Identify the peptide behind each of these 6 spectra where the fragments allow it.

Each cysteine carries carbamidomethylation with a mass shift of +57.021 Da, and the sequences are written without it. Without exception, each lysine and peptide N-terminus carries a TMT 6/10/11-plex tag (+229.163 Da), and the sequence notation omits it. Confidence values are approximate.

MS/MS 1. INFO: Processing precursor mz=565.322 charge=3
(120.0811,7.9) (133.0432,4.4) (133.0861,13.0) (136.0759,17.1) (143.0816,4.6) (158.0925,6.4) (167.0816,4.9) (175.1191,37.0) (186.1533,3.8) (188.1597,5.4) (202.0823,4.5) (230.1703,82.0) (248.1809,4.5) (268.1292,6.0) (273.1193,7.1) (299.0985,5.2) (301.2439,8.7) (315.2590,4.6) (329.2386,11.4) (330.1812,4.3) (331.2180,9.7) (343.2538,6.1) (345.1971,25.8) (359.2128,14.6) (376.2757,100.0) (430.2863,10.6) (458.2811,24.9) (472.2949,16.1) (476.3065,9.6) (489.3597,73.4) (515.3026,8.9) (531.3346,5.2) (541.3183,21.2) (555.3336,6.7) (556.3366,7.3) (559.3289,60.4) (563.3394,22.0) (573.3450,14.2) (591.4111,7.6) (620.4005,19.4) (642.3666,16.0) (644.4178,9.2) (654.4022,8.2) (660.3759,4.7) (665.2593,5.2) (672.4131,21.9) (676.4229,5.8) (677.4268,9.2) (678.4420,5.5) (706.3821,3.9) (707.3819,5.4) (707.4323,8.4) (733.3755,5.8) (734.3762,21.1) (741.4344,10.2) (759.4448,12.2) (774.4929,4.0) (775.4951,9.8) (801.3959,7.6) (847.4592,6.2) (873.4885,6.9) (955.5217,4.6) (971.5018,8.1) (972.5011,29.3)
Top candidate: DITISNNSMLK
Chance of being right: 99%
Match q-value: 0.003
Fragment assignments: 376.2757 y1; 489.3597 y2; 620.4005 y3; 707.4323 y4; 345.1971 b1; 458.2811 b2; 559.3289 b3; 672.4131 b4; 759.4448 b5; 873.4885 b6; 541.3183 b3-H2O; 654.4022 b4-H2O; 741.4344 b5-H2O; 430.2863 a2; 531.3346 a3; 644.4178 a4; 202.0823 SN internal; 230.1703 intact tag

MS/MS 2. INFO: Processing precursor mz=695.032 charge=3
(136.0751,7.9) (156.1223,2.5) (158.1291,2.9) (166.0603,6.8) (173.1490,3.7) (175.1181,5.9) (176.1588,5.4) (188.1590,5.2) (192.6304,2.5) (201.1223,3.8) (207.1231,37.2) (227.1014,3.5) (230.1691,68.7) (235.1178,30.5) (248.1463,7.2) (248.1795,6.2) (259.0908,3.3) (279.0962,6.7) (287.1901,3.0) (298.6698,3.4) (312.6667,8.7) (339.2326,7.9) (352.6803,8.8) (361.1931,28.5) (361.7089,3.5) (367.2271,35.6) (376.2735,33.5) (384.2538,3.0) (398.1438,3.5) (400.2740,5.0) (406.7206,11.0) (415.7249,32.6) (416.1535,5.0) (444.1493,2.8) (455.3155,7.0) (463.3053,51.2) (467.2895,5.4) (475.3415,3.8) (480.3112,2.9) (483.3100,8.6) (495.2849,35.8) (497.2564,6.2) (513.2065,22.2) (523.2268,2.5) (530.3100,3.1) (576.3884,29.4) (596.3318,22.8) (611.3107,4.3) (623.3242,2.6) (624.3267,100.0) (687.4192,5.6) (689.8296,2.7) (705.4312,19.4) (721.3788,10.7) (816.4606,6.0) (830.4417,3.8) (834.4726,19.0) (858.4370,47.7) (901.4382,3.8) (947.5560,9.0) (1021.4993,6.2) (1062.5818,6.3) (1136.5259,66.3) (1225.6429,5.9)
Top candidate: HQEPHYDIEEISK
Chance of being right: 99%
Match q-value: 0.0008
Fragment assignments: 376.2735 y1; 463.3053 y2; 576.3884 y3; 705.4312 y4; 834.4726 y5; 947.5560 y6; 1062.5818 y7; 1225.6429 y8; 367.2271 b1; 495.2849 b2; 248.1463 b2^2+; 624.3267 b3; 312.6667 b3^2+; 721.3788 b4; 361.1931 b4^2+; 858.4370 b5; 1021.4993 b6; 1136.5259 b7; 689.8296 b9^2+; 687.4192 y4-H2O; 816.4606 y5-H2O; 352.6803 b4-NH3^2+; 339.2326 a1; 467.2895 a2; 596.3318 a3; 830.4417 a5; 201.1223 IS internal; 207.1231 PH-CO internal; 227.1014 EP internal; 235.1178 PH internal; 259.0908 EE internal; 279.0962 YD internal; 416.1535 HYD internal; 513.2065 PHYD internal; 136.0751 Imm-Y; 230.1691 intact tag

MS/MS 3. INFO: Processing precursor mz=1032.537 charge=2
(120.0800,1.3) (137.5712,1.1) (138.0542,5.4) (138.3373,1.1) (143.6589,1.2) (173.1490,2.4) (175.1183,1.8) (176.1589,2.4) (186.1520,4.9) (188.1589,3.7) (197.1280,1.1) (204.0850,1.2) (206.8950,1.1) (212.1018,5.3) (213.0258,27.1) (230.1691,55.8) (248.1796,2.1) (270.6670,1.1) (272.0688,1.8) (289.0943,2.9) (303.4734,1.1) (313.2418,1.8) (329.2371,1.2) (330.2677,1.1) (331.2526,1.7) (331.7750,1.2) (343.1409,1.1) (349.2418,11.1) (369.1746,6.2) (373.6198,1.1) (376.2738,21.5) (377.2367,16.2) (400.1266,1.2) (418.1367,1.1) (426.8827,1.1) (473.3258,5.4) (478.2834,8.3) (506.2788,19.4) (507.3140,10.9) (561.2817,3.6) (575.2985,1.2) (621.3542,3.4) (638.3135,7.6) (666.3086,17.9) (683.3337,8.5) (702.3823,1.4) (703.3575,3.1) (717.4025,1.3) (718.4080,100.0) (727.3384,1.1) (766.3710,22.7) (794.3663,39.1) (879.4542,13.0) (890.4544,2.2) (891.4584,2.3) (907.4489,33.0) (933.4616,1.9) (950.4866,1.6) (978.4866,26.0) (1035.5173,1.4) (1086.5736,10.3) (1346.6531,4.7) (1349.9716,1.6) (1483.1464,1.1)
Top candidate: FECQLAPVGDPNMK
Chance of being right: 99%
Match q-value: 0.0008
Fragment assignments: 376.2738 y1; 507.3140 y2; 621.3542 y3; 718.4080 y4; 890.4544 y6; 1086.5736 y8; 377.2367 b1; 506.2788 b2; 666.3086 b3; 794.3663 b4; 907.4489 b5; 978.4866 b6; 1346.6531 b10; 349.2418 a1; 478.2834 a2; 638.3135 a3; 766.3710 a4; 879.4542 a5; 950.4866 a6; 197.1280 PV internal; 212.1018 PN internal; 289.0943 CQ internal; 343.1409 PNM internal; 369.1746 PVGD internal; 400.1266 ECQ-H2O internal; 418.1367 ECQ internal; 120.0800 Imm-F; 230.1691 intact tag; 891.4584 y6 isotope

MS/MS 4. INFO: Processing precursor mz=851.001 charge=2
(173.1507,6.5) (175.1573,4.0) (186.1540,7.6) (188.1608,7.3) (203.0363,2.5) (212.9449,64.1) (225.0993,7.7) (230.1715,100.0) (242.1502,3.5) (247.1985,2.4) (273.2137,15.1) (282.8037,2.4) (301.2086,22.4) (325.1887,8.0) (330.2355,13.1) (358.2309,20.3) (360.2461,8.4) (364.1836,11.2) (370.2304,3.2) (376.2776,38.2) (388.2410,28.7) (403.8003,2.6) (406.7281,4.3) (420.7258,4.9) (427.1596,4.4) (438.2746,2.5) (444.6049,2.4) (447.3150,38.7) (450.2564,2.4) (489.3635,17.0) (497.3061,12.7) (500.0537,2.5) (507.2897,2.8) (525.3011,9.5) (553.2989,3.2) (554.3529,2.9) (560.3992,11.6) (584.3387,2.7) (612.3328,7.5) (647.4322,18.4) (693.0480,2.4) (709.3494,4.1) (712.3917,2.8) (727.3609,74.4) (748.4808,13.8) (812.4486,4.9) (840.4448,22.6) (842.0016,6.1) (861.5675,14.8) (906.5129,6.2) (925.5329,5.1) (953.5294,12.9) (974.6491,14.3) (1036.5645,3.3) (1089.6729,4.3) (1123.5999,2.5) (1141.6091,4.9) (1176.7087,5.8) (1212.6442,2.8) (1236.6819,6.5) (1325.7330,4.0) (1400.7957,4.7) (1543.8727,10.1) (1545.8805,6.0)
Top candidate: no confident match

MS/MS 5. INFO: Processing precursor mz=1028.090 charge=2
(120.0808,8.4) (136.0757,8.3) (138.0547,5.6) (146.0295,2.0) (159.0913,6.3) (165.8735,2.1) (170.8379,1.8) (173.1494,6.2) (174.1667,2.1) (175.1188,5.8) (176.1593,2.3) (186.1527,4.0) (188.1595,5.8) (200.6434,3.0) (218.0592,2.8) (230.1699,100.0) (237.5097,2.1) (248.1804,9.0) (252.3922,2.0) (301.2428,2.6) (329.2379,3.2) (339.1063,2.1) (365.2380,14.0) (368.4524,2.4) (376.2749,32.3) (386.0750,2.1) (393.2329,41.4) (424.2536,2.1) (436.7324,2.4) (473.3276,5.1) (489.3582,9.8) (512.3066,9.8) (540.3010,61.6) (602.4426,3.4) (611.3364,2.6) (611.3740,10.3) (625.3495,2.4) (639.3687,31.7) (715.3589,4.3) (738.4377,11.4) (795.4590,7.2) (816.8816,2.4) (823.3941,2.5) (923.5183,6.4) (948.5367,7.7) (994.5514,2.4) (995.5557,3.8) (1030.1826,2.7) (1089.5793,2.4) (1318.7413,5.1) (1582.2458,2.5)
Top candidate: YFVVGAGAIGCELLK
Chance of being right: 99%
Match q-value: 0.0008
Fragment assignments: 376.2749 y1; 489.3582 y2; 602.4426 y3; 948.5367 y6; 393.2329 b1; 540.3010 b2; 639.3687 b3; 738.4377 b4; 795.4590 b5; 923.5183 b7; 994.5514 b8; 365.2380 a1; 512.3066 a2; 611.3740 a3; 218.0592 GC internal; 120.0808 Imm-F; 136.0757 Imm-Y; 230.1699 intact tag

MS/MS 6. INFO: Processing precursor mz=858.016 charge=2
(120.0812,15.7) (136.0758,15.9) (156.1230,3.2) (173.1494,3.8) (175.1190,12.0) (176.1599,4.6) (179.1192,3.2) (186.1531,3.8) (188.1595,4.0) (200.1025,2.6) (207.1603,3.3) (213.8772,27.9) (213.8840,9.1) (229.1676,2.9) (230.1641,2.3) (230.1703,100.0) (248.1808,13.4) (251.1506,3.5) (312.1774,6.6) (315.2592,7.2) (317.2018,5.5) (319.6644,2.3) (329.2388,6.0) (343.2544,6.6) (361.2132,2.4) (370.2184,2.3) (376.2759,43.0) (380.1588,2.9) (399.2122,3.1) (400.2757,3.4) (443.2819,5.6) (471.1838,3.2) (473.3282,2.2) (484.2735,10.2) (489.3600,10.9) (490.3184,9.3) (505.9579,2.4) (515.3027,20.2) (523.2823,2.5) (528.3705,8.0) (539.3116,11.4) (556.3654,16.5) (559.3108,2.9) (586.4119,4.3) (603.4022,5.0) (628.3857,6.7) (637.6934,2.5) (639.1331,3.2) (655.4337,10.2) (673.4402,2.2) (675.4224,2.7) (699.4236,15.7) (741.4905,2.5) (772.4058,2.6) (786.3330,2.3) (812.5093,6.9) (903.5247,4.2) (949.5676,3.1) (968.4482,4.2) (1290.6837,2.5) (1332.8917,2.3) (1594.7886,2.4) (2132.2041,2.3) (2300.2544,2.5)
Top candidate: none found

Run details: Protein cleavage by trypsin. Mass spectrometer used: Q Exactive HF. These are deconvoluted peaks, so an ion of higher charge, the precursor included, can appear at its 1+ m/z.